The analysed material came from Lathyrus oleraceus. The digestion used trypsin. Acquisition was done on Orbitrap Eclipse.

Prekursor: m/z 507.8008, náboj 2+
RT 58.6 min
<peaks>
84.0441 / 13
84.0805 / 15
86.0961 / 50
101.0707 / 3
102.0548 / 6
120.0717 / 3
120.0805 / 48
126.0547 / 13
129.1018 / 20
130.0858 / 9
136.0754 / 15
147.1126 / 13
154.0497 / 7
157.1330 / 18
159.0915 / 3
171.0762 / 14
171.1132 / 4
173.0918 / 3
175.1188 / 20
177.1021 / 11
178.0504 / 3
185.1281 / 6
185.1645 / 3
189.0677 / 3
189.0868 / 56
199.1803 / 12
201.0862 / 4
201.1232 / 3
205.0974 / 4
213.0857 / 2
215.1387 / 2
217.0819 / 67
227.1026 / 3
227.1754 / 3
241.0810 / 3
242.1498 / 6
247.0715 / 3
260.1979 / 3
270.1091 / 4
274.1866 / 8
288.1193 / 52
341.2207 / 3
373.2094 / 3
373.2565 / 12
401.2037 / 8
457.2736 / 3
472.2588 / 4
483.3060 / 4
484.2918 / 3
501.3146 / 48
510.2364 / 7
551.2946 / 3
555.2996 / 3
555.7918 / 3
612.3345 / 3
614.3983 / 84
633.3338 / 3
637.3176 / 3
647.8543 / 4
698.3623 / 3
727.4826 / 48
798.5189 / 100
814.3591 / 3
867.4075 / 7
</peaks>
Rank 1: SEALLQVVR
Confidence in the match: 0.99
PTMs: none; Molecular formula: C44H79N13O14; Matched intensity: 72%; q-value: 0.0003; Species: Pisum sativum; Precursor neutral mass: 1013.587 Da
Fragment annotation: 84.0441 is imm. E-H2O | 86.0961 is imm. L/I | 101.0707 is imm. Q | 102.0548 is imm. E | 157.1330 is internal AL-CO | 173.0918 is internal EA-CO | 175.1188 is y1 | 185.1281 is internal AL | 189.0868 is a2 | 199.1803 is internal LL-CO | 201.0862 is internal EA | 217.0819 is b2 | 227.1754 is internal LL | 242.1498 is internal LQ | 270.1091 is b3-H2O | 274.1866 is y2 | 288.1193 is b3 | 341.2207 is internal LQV | 373.2094 is a4 | 373.2565 is y3 | 401.2037 is b4 | 483.3060 is y4-H2O | 484.2918 is y4-NH3 | 501.3146 is y4 | 614.3983 is y5 | 727.4826 is y6 | 798.5189 is y7